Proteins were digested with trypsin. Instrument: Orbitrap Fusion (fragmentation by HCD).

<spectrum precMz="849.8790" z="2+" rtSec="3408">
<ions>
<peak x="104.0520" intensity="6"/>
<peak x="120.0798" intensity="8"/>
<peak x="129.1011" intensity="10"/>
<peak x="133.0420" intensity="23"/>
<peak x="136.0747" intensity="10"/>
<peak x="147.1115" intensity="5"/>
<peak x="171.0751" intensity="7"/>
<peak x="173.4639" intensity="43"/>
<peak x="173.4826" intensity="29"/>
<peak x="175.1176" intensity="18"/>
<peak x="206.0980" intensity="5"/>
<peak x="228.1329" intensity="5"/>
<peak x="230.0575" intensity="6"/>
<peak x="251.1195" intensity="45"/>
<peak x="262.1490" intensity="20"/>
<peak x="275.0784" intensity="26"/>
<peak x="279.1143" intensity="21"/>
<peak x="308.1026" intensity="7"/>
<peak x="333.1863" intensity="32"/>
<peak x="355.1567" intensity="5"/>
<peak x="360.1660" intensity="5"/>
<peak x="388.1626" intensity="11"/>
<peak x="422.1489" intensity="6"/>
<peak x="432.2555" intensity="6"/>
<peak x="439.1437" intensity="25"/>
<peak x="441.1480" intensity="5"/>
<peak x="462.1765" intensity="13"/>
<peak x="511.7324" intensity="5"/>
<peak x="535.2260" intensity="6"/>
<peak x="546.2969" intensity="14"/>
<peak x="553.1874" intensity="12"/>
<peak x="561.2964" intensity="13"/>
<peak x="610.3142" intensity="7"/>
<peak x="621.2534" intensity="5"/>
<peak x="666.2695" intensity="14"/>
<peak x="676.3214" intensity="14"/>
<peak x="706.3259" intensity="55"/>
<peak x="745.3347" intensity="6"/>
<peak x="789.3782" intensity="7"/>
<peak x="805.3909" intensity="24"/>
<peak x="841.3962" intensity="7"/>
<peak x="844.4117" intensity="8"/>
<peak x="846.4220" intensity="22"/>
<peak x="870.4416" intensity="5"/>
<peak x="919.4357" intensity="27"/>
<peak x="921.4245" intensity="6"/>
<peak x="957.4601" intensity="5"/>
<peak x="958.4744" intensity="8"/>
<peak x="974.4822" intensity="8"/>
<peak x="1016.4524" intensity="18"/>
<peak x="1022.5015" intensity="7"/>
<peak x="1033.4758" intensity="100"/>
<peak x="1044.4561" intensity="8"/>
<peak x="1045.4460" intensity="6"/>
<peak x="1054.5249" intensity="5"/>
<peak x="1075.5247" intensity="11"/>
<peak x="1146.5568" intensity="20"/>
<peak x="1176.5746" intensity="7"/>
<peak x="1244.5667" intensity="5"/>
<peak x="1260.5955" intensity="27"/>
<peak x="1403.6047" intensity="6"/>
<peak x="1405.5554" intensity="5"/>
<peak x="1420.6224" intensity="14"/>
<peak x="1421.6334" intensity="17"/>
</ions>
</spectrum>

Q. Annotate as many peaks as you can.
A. {"y1 +R": 175.1176, "y2 +S": 262.1490, "y3 +A": 333.1863, "y4 +V": 432.2555, "y5 +N": 546.2969, "y6 +C[Carbamidomethyl]": 706.3259, "y7 +V": 805.3909, "y8 +N": 919.4357, "y9 +N": 1033.4758, "y10 +I": 1146.5568, "y11 +N": 1260.5955, "y12 +C[Carbamidomethyl]": 1420.6224, "b2 +MF": 279.1143, "b3 +C[Carbamidomethyl]": 439.1437, "b4 +N": 553.1874, "b5 +I": 666.2695, "y9-NH3": 1016.4524, "y12-NH3": 1403.6047, "a2": 251.1195, "internal NI": 228.1329, "internal C[Carbamidomethyl]N": 275.0784, "internal FC[Carbamidomethyl]": 308.1026, "internal C[Carbamidomethyl]NI": 388.1626, "internal FC[Carbamidomethyl]N": 422.1489, "internal FC[Carbamidomethyl]NI": 535.2260, "immonium M": 104.0520, "immonium F": 120.0798, "immonium C(cam)": 133.0420, "y12 isotope": 1421.6334}

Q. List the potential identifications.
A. MFC[Carbamidomethyl]NINNVC[Carbamidomethyl]NVASR 0.99

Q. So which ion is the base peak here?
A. That's y9 at m/z 1033.4758, in other words the last 9 residues (NNVCNVASR), charge 1+.

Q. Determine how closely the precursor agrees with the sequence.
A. Theoretical m/z = 849.8791, thus error = -0.1 ppm.

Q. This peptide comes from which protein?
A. Collagen alpha-5(IV) chain-like isoform X2 (ROHU_004517, A0A498NLK2), residues 1462 to 1475.

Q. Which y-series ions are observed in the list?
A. y1, y2, y3, y4, y5, y6, y7, y8, y9, y10, y11 and y12.